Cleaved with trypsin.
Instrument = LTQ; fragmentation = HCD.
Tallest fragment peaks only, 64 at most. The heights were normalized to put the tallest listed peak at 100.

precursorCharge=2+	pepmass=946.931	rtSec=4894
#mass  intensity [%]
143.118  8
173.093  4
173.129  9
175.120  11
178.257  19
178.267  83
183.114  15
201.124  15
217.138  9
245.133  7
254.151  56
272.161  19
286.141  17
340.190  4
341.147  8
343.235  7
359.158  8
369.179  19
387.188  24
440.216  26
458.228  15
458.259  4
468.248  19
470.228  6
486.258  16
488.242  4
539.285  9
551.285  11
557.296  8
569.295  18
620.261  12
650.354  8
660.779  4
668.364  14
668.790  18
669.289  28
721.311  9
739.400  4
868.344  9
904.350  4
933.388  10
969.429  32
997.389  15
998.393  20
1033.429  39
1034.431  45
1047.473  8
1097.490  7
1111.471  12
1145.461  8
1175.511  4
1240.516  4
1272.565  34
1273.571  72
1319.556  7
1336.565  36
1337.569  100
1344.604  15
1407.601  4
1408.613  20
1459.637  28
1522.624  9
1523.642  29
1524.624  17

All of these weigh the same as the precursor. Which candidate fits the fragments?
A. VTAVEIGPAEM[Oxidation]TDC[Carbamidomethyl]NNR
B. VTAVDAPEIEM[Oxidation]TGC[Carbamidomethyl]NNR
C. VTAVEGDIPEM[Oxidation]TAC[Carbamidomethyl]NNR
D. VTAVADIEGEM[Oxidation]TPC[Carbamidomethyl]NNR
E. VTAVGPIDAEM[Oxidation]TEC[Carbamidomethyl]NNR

(B)

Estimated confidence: secure
Fragment matches: 173.129 = a2 | 175.120 = y1 | 183.114 = b2-H2O | 201.124 = b2 | 254.151 = b3-H2O | 272.161 = b3 | 286.141 = internal AVD | 340.190 = internal PEI | 387.188 = internal TAVD | 468.248 = b5-H2O | 486.258 = b5 | 539.285 = b6-H2O | 557.296 = b6 | 620.261 = y5 | 668.790 = y11^2 | 669.289 = y11^2 13C | 721.311 = y6 | 868.344 = y7 | 933.388 = y8-CH4SO | 997.389 = y8 | 1175.511 = y10-CH4SO | 1272.565 = y11-CH4SO | 1319.556 = y11-NH3 | 1336.565 = y11 | 1407.601 = y12 | 1522.624 = y13